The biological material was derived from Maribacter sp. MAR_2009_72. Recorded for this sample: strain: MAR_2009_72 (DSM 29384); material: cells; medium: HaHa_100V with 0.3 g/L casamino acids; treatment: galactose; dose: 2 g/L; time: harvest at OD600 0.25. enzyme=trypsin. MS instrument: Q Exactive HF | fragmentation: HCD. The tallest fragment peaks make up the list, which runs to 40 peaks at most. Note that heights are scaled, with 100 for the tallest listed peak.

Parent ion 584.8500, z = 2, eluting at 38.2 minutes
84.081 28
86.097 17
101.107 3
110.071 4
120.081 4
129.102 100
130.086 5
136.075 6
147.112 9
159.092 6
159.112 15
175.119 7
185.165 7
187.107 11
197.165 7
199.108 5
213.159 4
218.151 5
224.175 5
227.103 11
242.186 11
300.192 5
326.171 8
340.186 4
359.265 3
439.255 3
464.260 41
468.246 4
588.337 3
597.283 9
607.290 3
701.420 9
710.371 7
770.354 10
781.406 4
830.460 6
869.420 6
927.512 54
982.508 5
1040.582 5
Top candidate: KLPELQEIAK (50%); alternatively KLPELQELAK (50%)
Precursor neutral mass: 1167.685 Da
Explained peaks (top candidate):
y1	147.112
y2	218.151
y5	588.337
y6	701.420
y7	830.460
y8	927.512
y8 2+	464.260
b2	242.186
y1-H2O	129.102
y1-NH3	130.086
b2-H2O	224.175
a1	101.107
LPE internal	340.186
PELQ internal	468.246
PELQE internal	597.283
PELQEI internal	710.371
imm. K-NH3	84.081
imm. L/I	86.097